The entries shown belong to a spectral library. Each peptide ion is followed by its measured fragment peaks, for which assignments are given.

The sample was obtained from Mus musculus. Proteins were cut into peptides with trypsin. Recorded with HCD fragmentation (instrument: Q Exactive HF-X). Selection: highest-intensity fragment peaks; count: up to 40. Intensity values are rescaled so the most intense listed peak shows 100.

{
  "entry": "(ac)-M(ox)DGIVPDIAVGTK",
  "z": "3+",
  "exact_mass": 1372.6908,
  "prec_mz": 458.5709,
  "data": [[98.061, 25], [110.072, 46], [120.081, 100], [129.102, 54, "y1-H2O+"], [136.076, 48], [189.112, 81], [190.054, 67, "b1+"], [217.072, 34], [231.117, 33], [235.082, 24], [243.123, 99], [258.145, 25, "VGT internal"], [286.140, 29, "DGI internal"], [305.183, 22, "y3+"], [315.145, 29], [322.697, 11], [327.166, 15], [362.103, 47, "b3+"], [373.717, 11], [400.730, 23, "y8++"], [404.251, 16, "y4+"], [475.185, 18, "b4+"], [475.285, 29, "y5+"], [540.282, 11], [544.282, 17], [553.343, 9], [588.368, 11, "y6+"], [703.396, 21, "y7+"], [755.507, 11], [800.448, 30, "y8+"], [1147.661, 11], [1156.077, 9]]
}
Confidence: secure